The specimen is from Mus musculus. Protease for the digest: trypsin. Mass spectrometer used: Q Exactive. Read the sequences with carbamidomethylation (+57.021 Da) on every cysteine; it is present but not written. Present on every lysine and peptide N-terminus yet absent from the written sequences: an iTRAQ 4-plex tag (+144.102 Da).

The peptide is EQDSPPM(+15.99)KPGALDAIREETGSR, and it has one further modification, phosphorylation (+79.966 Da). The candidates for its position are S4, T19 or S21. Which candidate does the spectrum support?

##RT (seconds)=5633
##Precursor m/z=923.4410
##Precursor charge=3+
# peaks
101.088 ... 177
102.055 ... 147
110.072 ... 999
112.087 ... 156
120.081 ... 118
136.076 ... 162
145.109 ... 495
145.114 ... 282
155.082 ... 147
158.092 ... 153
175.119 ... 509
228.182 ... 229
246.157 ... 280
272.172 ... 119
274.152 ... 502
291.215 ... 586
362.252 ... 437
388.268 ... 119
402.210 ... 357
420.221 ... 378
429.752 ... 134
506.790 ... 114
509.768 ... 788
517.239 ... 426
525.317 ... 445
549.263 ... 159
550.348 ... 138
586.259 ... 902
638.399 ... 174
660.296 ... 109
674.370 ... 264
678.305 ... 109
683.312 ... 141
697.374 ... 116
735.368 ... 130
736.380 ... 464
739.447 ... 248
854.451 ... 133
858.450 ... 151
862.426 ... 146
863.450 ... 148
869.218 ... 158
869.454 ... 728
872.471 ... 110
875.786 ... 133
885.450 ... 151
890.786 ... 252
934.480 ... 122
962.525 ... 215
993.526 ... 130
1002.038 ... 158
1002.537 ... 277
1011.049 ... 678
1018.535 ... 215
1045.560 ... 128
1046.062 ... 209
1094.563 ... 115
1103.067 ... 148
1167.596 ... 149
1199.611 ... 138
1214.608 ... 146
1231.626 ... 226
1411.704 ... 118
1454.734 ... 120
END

The site is S4: EQDS(+79.97)PPM(+15.99)KPGALDAIREETGSR. y4 at 420.221, y9(2+) at 509.768 and y14(2+) at 736.380 will fit S4 but will not fit T19. A modification at S4 accounts for y4 at 420.221, y9(2+) at 509.768 and y14(2+) at 736.380, whereas one at S21 does not.

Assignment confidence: 0.99
Labelled peaks:
b4-H3PO4: 586.259
y9(2+): 509.768
y1: 175.119
b1: 274.152
tag ion: 145.109
y14(2+): 736.380
b3: 517.239
y4: 420.221
b2: 402.210
a1: 246.157
p-H3PO4(3+): 890.786
y9: 1018.535
y5: 549.263
imm. R-NH3: 112.087
y1-NH3: 158.092
imm. E: 102.055
b14-H3PO4(2+): 862.426
b5-H3PO4: 683.312
y14-NH3: 1454.734
y15(2+): 872.471
y6-H2O: 660.296
y6: 678.305